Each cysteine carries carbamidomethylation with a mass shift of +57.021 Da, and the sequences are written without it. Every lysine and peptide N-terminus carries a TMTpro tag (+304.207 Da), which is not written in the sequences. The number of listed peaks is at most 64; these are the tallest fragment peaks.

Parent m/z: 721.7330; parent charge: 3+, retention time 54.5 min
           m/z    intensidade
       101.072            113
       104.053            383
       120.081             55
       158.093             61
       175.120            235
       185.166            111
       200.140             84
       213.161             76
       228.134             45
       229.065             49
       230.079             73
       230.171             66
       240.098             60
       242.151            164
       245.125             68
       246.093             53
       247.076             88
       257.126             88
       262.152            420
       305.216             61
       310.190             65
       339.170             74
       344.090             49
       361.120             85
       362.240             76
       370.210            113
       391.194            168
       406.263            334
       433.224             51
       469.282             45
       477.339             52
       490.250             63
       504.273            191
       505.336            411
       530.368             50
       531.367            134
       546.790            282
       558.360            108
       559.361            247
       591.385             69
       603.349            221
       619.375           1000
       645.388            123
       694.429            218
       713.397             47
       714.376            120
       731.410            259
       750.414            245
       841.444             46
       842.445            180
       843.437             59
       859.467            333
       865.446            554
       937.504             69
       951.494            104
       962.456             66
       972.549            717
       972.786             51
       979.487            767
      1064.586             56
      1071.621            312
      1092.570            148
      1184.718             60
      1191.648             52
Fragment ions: y1 at 175.120, y2 at 262.152, y3 at 391.194, y5 at 603.349, y6 at 731.410, y7 at 859.467, y8 at 972.549, y9 at 1071.621, y10 at 1184.718, b1 at 406.263, b2 at 505.336, b3 at 619.375, b4 at 750.414, b5 at 865.446, b6 at 979.487, b7 at 1092.570, b8 at 1191.648, y1-NH3 at 158.093, y2-NH3 at 245.125, y6-H2O at 713.397, y6-NH3 at 714.376, y7-NH3 at 842.445, b6-NH3 at 962.456, a2 at 477.339, a3 at 591.385, a6 at 951.494, LV-CO internal at 185.166, NL-CO internal at 200.140, LV internal at 213.161, NL internal at 228.134, DN internal at 230.079, LQ internal at 242.151, NM internal at 246.093, MD internal at 247.076, QQ internal at 257.126, NMD internal at 361.120, LQQ internal at 370.210, VLQQ internal at 469.282, Q immonium at 101.072, M immonium at 104.053, whole tag at 305.216
Possible peptides:
1. TVNMDNLVLQQVLESR (very strong)
Modified residues: only the fixed ones | Elemental formula: C86[13C]7H160N24[15N]2O30S | Calculated mass: 2162.1690 Da | Precursor mass error: +3.8 ppm | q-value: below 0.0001 | Source protein: Gasdermin-E (Gsdme, Q9Z2D3) | Location: 136-151 | Species: Mus musculus | Observed mass: 2162.177 Da | Residues whose order the peaks leave open: V12-L13

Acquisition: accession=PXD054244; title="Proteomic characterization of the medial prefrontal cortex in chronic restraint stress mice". Species of origin: Mus musculus. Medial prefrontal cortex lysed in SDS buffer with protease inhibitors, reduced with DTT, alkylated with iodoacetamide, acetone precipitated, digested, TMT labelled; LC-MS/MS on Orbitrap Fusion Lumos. Experimental condition: material: medial prefrontal cortex. Enzyme: trypsin. Which instrument? Orbitrap Fusion Lumos.